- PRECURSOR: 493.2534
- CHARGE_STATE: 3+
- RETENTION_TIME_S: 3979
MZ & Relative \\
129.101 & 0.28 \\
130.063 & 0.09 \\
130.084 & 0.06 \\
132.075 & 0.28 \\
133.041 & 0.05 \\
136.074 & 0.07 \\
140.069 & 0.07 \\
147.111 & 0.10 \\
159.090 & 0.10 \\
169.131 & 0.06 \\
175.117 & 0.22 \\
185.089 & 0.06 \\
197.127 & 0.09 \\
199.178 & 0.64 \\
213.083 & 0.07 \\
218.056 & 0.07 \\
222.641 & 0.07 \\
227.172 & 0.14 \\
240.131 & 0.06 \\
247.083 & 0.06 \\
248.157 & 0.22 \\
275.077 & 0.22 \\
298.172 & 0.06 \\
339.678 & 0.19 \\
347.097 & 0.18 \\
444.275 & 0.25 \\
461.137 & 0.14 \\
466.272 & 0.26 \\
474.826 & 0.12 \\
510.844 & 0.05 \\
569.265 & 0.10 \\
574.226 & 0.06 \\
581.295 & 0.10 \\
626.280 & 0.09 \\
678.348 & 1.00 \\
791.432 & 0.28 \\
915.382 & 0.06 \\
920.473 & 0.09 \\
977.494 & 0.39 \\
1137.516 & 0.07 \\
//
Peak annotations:
mz,ion
175.117,y1+ +R
466.272,y3+ +YK
581.295,y4+ +D
678.348,y5+ +P
339.678,y5++
791.432,y6+ +L
920.473,y7+ +E
977.494,y8+ +G
1137.516,y9+ +C(+57.02)
569.265,y9++
626.280,y10++ +N
227.172,b2+ +II
199.178,a2+
185.089,PD-CO internal
213.083,PD internal
218.056,C(+57.02)G internal
247.083,NC(+57.02)-CO internal
275.077,NC(+57.02) internal
347.097,C(+57.02)GE internal
461.137,NC(+57.02)GE internal
133.041,immonium C(cam)
136.074,immonium Y
Candidate: IINC(+57.02)GELPDYKR - very high, 99%
Monoisotopic mass: 1476.7395 Da
Mass error: -0.8 ppm
Explained intensity: 68%
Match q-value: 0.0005
Measured neutral mass: 1476.738 Da
Order not shown by the fragments: Y10-K11

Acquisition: Recorded for this sample: organism: Nicotiana benthamiana. Digestion protease: trypsin. MS2 spectra: HCD, acquired on Orbitrap Exploris 480.